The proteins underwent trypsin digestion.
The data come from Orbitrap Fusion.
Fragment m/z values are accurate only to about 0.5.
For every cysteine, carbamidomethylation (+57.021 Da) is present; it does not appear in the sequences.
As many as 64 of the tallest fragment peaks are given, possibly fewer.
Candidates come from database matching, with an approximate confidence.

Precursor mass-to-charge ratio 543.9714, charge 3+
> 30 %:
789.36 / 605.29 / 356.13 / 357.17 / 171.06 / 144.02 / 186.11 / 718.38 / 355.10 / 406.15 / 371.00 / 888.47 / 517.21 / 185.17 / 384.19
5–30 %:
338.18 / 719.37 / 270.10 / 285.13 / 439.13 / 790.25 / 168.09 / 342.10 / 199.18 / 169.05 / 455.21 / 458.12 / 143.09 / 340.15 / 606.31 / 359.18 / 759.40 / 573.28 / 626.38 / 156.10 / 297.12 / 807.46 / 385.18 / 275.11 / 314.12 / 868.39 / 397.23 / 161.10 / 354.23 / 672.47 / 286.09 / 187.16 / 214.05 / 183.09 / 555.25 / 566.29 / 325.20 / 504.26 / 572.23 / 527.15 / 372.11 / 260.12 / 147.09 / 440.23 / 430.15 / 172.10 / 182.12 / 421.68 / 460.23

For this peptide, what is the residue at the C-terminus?
K = lysine.

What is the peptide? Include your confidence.
#1 STVAVNVAVALAQMGAK | very strong

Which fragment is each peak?
147.09 (y1 +K); 275.11 (y3 +GA); 406.15 (y4 +M); 605.29 (y6 +AQ); 718.38 (y7 +L); 789.36 (y8 +A); 888.47 (y9 +V); 359.18 (b4); 572.23 (b6 +VN); 421.68 (b9++ +VAV); 517.21 (y5-NH3); 171.06 (b2-H2O); 270.10 (b3-H2O); 555.25 (b6-NH3); 161.10 (a2); 260.12 (a3); 606.31 (y6 isotope); 790.25 (y8 isotope)

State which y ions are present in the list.
y1, y3, y4, y6, y7, y8 and y9.